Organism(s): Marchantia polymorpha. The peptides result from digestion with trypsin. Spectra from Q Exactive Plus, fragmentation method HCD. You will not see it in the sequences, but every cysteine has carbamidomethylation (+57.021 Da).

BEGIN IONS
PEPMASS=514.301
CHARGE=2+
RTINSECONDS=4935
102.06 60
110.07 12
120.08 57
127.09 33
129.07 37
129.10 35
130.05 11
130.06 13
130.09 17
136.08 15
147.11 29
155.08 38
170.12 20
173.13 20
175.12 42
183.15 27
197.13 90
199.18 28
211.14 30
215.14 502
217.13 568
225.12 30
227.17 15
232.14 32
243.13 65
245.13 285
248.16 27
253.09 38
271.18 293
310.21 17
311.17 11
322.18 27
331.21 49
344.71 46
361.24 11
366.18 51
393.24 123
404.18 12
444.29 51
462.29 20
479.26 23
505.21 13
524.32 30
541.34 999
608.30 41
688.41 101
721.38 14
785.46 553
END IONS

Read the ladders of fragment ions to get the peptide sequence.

For precursor m/z 514.301 and charge 2+: neutral mass 1026.587 Da.

From a start of water plus a proton (19.018), the y ions read from the C-terminal end:
y1 175.12: +156.10 = R
y2 232.14: +57.02 = G
y3 331.21: +99.07 = V
y4 444.29: +113.08 = L/I
y5 541.34: +97.05 = P
y6 688.41: +147.07 = F
y7 785.46: +97.05 = P
Intact peptide (MH+) less the final y ion: 242.13 = a gap consistent with E + L/I, or K + N

Together the steps give [gap 242.13]PFPLVGR, with each open stretch written as its mass. Leu and Ile weigh the same, so both are written L.

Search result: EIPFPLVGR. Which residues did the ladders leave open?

242.13 = EI (calculated 242.127)
The whole peptide comes to 1026.586 Da, against 1026.587 measured.

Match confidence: almost certain
Peak labels: 175.12 is y1; 232.14 is y2; 331.21 is y3; 444.29 is y4; 541.34 is y5; 271.18 is y5++; 688.41 is y6; 344.71 is y6++; 785.46 is y7; 393.24 is y7++; 243.13 is b2; 524.32 is y5-NH3; 225.12 is b2-H2O; 322.18 is b3-H2O; 102.06 is a1; 215.14 is a2; 183.15 is IP-CO internal; 211.14 is IP internal; 217.13 is PF-CO internal; 245.13 is PF internal; 310.21 is PLV internal; 120.08 is imm(F)